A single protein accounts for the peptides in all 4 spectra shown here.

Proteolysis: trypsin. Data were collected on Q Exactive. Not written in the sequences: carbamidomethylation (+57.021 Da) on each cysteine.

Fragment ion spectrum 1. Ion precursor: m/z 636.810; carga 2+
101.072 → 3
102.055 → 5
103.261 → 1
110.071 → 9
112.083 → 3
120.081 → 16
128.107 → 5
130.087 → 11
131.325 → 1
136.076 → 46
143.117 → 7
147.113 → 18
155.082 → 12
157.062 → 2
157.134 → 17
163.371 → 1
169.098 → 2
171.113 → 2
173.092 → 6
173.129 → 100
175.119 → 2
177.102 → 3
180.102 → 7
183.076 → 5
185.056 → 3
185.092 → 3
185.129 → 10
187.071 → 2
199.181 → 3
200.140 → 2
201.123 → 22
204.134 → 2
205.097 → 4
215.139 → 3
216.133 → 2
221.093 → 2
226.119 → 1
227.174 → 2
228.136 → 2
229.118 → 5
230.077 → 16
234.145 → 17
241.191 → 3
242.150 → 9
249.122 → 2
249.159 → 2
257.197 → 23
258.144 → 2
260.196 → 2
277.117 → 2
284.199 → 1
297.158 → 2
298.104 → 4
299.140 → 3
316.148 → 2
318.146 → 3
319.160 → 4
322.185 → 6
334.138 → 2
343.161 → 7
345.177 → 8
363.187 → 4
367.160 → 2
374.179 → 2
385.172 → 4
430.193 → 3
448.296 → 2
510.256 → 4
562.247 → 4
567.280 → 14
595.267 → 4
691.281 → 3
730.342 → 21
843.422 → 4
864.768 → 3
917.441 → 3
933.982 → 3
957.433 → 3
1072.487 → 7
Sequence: SIDNLYGFESK
P(correct): 99%
What each peak is:
- y1 +K, 147.113
- y2 +S, 234.145
- y3 +E, 363.187
- y4 +F, 510.256
- y5 +G, 567.280
- y6 +Y, 730.342
- y7 +L, 843.422
- y9 +DN, 1072.487
- b2 +SI, 201.123
- b3 +D, 316.148
- b4 +N, 430.193
- y1-NH3, 130.087
- y2-H2O, 216.133
- y3-H2O, 345.177
- a2, 173.129
- internal GF-CO, 177.102
- internal NL-CO, 200.140
- internal GF, 205.097
- internal YG, 221.093
- internal NL, 228.136
- internal ID, 229.118
- internal DN, 230.077
- internal FE-CO, 249.122
- internal FE, 277.117
- internal GFE, 334.138
- internal IDN, 343.161
- immonium E, 102.055
- immonium F, 120.081
- immonium Y, 136.076

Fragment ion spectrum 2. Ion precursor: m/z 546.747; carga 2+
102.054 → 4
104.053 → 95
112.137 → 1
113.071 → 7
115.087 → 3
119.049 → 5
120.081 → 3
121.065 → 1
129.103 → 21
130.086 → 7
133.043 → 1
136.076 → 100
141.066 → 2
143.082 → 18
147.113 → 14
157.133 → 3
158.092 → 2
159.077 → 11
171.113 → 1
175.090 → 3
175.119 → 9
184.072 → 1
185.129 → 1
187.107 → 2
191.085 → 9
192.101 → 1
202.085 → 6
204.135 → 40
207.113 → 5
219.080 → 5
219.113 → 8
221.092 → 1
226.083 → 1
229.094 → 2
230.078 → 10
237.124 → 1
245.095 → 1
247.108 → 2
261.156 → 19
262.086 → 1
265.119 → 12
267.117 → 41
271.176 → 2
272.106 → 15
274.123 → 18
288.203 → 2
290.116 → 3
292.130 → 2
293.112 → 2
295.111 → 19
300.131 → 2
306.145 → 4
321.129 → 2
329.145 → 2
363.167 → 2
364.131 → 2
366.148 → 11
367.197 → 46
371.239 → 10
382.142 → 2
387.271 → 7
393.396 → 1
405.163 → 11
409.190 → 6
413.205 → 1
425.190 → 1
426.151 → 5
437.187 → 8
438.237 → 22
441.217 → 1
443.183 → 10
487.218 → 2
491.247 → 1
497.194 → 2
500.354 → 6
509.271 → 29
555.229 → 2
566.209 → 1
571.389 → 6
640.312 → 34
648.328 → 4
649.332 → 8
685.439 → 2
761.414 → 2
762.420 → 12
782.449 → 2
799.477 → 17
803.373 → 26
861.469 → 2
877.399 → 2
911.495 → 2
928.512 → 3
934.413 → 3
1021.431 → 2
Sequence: ASMYMAAYGK
P(correct): 99%
What each peak is:
- y1 +K, 147.113
- y2 +G, 204.135
- y3 +Y, 367.197
- y4 +A, 438.237
- y5 +A, 509.271
- y6 +M, 640.312
- y7 +Y, 803.373
- y8 +M, 934.413
- b2 +AS, 159.077
- b3 +M, 290.116
- y1-H2O, 129.103
- y1-NH3, 130.086
- y2-NH3, 187.107
- b2-H2O, 141.066
- b3-H2O, 272.106
- b5-H2O, 566.209
- internal AA-CO, 115.087
- internal AA, 143.082
- internal SM-CO, 191.085
- internal SM, 219.080
- internal YG, 221.092
- internal MY-CO, 267.117
- internal MAA, 274.123
- internal AYG, 292.130
- internal MY, 295.111
- internal AAY, 306.145
- internal AAYG, 363.167
- internal SMY-H2O, 364.131
- internal YMA, 366.148
- internal SMY, 382.142
- internal MYM, 426.151
- internal YMAA, 437.187
- immonium M, 104.053
- immonium Y, 136.076
Another precursor seems to contribute: YENNAIVLR [z=2] - y1 175.119, y2 288.203, b2 293.112, y3 387.271, y4 500.354, y5 571.389, y6 685.439, y7 799.477

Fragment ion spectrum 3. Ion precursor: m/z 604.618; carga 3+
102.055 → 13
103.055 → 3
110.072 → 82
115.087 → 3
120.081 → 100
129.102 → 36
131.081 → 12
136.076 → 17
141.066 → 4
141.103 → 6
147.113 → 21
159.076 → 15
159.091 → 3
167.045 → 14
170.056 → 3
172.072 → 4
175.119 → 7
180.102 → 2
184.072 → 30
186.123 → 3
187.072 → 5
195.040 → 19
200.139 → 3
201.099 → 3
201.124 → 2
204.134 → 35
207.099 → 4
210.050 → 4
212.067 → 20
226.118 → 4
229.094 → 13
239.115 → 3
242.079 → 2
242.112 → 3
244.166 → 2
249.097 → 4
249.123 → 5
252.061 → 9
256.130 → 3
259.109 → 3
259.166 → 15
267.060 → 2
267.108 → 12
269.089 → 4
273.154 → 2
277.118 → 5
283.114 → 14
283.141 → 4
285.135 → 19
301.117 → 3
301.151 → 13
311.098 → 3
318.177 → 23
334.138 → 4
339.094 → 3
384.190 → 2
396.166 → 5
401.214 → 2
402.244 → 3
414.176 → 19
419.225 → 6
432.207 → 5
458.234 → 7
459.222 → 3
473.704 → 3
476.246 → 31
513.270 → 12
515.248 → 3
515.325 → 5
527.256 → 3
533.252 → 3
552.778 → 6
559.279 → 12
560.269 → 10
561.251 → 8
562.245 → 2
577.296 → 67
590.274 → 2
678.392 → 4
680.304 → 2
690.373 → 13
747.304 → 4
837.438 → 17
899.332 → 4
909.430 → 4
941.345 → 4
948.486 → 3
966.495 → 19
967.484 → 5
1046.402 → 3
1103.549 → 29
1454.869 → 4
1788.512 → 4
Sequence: NNGEFFHEFITGTNGK
P(correct): 99%
What each peak is:
- y1 +K, 147.113
- y2 +G, 204.134
- y3 +N, 318.177
- y4 +T, 419.225
- y5 +G, 476.246
- y6 +T, 577.296
- y7 +I, 690.373
- y8 +F, 837.438
- y9 +E, 966.495
- y10 +H, 1103.549
- b2 +NN, 229.094
- y1-H2O, 129.102
- y2-H2O, 186.123
- y3-NH3, 301.151
- y4-H2O, 401.214
- y5-H2O, 458.234
- y5-NH3, 459.222
- y6-H2O, 559.279
- y6-NH3, 560.269
- y9-H2O, 948.486
- b2-NH3, 212.067
- b3-NH3, 269.089
- a2, 201.099
- internal TG-CO, 131.081
- internal TG-H2O, 141.066
- internal TG, 159.076
- internal NG, 172.072
- internal GE, 187.072
- internal HE-CO, 239.115
- internal HE-H2O, 249.097
- internal EF-CO, 249.123
- internal EF-H2O, 259.109
- internal HE, 267.108
- internal EF, 277.118
- internal FH, 285.135
- internal GEF, 334.138
- internal FHE-H2O, 396.166
- internal FHE, 414.176
- immonium E, 102.055
- immonium H, 110.072
- immonium F, 120.081

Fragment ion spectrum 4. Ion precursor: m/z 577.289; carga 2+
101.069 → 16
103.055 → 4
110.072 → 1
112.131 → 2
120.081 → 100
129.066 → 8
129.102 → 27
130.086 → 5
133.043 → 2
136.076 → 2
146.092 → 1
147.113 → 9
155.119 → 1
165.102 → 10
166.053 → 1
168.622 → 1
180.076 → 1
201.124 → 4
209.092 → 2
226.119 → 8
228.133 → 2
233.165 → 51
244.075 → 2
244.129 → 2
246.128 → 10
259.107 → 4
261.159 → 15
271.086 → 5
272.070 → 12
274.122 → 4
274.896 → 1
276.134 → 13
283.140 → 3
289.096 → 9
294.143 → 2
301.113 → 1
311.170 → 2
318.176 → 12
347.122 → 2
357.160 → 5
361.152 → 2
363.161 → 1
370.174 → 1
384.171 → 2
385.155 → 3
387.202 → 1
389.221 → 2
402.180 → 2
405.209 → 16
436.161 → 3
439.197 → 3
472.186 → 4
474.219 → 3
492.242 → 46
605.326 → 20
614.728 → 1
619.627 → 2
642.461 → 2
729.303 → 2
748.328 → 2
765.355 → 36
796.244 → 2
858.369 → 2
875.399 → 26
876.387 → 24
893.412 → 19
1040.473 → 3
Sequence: LFQCISSGNK
P(correct): 99%
What each peak is:
- y1 +K, 147.113
- y3 +GN, 318.176
- y4 +S, 405.209
- y5 +S, 492.242
- y6 +I, 605.326
- y7 +C, 765.355
- y9 +FQ, 1040.473
- b2 +LF, 261.159
- b3 +Q, 389.221
- b8, 893.412
- y1-H2O, 129.102
- y1-NH3, 130.086
- y2-NH3, 244.129
- y4-H2O, 387.202
- y7-NH3, 748.328
- b8-H2O, 875.399
- b8-NH3, 876.387
- a2, 233.165
- internal IS, 201.124
- internal CI-CO, 246.128
- internal CI, 274.122
- internal FQ, 276.134
- internal QC, 289.096
- internal CIS, 361.152
- internal QCI, 402.180
- immonium F, 120.081
- immonium C(cam), 133.043

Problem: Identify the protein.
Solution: Glycine dehydrogenase subunit 1 (gcvP1, S5ZVJ8, Treponema pedis).

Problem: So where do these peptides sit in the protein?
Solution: SIDNLYGFESK (23-33), LFQCISSGNK (49-58), ASMYMAAYGK (329-338), NNGEFFHEFITGTNGK (368-383).

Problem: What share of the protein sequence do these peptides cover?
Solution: The covered part amounts to 47 of 431 residues (11%).